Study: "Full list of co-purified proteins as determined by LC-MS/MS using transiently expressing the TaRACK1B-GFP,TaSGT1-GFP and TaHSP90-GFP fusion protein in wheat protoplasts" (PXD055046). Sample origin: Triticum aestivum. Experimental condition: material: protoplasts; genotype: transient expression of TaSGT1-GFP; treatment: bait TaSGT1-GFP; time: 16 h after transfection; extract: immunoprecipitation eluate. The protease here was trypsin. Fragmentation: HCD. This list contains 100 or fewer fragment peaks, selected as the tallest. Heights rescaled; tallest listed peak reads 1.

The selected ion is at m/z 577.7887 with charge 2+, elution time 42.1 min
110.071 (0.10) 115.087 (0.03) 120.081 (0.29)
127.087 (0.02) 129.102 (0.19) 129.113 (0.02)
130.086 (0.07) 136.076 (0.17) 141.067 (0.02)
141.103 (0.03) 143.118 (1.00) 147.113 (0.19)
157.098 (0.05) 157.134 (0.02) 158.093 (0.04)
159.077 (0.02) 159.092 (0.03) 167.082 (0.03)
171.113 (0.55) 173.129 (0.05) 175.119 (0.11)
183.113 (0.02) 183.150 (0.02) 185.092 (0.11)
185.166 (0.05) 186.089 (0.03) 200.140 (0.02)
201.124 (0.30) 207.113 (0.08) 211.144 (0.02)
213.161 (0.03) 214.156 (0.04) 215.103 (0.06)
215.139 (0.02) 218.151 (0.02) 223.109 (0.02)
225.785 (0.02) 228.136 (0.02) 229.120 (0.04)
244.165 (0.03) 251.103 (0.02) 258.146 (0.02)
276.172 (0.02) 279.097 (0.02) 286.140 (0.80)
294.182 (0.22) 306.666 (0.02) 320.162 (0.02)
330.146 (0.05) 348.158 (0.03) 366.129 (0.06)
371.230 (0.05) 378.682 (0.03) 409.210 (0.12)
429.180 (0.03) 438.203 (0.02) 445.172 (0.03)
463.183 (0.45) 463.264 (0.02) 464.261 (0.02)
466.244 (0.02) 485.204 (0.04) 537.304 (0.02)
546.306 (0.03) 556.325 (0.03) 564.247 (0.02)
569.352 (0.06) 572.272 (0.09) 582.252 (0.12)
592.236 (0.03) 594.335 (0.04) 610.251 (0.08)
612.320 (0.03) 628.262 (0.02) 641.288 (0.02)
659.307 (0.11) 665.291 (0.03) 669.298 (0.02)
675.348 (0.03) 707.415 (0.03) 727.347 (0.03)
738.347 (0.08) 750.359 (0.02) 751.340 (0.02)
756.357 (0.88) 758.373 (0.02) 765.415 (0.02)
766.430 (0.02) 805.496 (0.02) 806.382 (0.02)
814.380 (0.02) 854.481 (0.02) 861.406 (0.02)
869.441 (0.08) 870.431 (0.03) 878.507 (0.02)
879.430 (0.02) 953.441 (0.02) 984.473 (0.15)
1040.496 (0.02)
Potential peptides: {"AVDIPSYDFK": 0.99}
Modified residues: none
Elemental formula: C54H79N11O17
Precursor mass error: -2.3 ppm
Bonds covered: 8 of 9
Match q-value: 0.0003
Observed mass: 1153.563 Da
Order not shown by the fragments: A1-V2
Fragment matches:
120.081: imm(F)
129.102: y1-H2O
130.086: y1-NH3
136.076: imm(Y)
143.118: a2
147.113: y1
157.098: internal PS-CO
167.082: internal PS-H2O
171.113: b2
183.150: internal IP-CO
185.092: internal PS
201.124: internal DI-CO
211.144: internal IP
215.103: internal VD
223.109: internal SY-CO
229.120: internal DI
251.103: internal SY
258.146: a3
276.172: y2-H2O
279.097: internal YD
286.140: b3
294.182: y2
330.146: internal PSY-H2O
348.158: internal PSY
366.129: internal SYD
378.682: y6²⁺
409.210: y3
463.183: internal PSYD
572.272: y4
610.251: internal PSYDF
641.288: y5-H2O
659.307: y5
738.347: y6-H2O
756.357: y6
861.406: b8
869.441: y7
984.473: y8
Further peaks fit a co-eluting peptide: GTLHLIGLLSDGGVHSR [z=3] - b2 159.077, y1 175.119, y6 612.320, y7 727.347, b8 805.496, y8 814.380